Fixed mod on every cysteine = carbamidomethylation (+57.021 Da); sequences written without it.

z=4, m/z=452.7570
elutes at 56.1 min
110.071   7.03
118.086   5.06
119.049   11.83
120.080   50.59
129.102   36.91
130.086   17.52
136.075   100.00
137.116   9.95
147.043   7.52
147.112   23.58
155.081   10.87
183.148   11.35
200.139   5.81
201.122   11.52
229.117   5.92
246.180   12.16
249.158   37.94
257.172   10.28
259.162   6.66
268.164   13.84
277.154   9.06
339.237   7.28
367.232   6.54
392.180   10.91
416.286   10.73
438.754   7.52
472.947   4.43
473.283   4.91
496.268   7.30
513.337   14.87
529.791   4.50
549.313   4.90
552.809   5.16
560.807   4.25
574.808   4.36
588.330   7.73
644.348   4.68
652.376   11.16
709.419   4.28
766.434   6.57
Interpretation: YIDLKDRPFFPGLVK
P(correct): 99%
Chemical formula: C88H134N20O21
Precursor mass error: -2.4 ppm
Explained intensity: 79%
Cleavages seen: 9 of 14
Precursor neutral mass: 1806.999 Da
Interpreted peaks:
110.071   7.03 ?
118.086   5.06 ?
119.049   11.83 ?
120.080   50.59 F immonium
129.102   36.91 y1-H2O
130.086   17.52 y1-NH3
136.075   100.00 Y immonium
137.116   9.95 ?
147.043   7.52 ?
147.112   23.58 y1
155.081   10.87 int PG
183.148   11.35 ?
200.139   5.81 ?
201.122   11.52 int ID-CO
229.117   5.92 int ID
246.180   12.16 y2
249.158   37.94 a2
257.172   10.28 y5++
259.162   6.66 ?
268.164   13.84 int PGL
277.154   9.06 b2
339.237   7.28 ?
367.232   6.54 int PGLV
392.180   10.91 b3
416.286   10.73 y4
438.754   7.52 ?
472.947   4.43 y12+++
473.283   4.91 y12+++ isotope
496.268   7.30 ?
513.337   14.87 y5
529.791   4.50 ?
549.313   4.90 ?
552.809   5.16 ?
560.807   4.25 ?
574.808   4.36 b9++
588.330   7.73 y10++
644.348   4.68 ?
652.376   11.16 y11++
709.419   4.28 ?
766.434   6.57 y13++

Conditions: Origin (species): Homo sapiens. Fragmentation | HCD.